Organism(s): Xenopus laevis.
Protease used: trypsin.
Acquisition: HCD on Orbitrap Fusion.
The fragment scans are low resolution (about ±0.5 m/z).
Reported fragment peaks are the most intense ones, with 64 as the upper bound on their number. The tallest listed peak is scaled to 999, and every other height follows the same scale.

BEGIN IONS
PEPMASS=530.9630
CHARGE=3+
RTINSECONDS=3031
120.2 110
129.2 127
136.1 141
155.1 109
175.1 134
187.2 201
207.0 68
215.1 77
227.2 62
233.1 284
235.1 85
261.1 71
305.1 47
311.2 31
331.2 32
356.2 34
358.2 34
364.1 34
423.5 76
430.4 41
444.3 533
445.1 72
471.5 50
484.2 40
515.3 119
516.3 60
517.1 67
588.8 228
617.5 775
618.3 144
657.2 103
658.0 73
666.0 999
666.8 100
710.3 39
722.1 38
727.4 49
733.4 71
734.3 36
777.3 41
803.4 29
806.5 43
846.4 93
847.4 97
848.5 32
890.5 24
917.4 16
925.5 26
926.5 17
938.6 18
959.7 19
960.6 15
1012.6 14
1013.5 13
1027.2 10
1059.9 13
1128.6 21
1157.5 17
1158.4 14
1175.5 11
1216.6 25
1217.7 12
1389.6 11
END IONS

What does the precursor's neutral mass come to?
1589.867 Da, obtained as 3 × (m/z − 1.00728).

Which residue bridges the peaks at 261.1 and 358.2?
The step is 97.1; proline (P) has residue mass 97.1 and matches it.

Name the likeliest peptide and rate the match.
FLPGFSSGASRLPVR (99%)

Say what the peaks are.
175.1 → y1
484.2 → y4
727.4 → y6
515.3 → y10++
588.8 → y11++
617.5 → y12++
666.0 → y13++
444.3 → y13+++
261.1 → b2
358.2 → b3
1216.6 → y12-NH3
846.4 → b9-H2O
233.1 → a2
657.2 → y13-H2O++ or y13-NH3++
120.2 → F immonium
1217.7 → y12-NH3 isotope

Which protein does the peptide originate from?
Vitellogenin B1 (vtg b1, Q7SZF6), residues 499 to 513; it is shared, with other genes numbering 1.

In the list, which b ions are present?
b2 and b3.

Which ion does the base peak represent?
m/z 666.0 is labelled y13++, which refers to the last 13 residues (PGFSSGASRLPVR), charge 2+.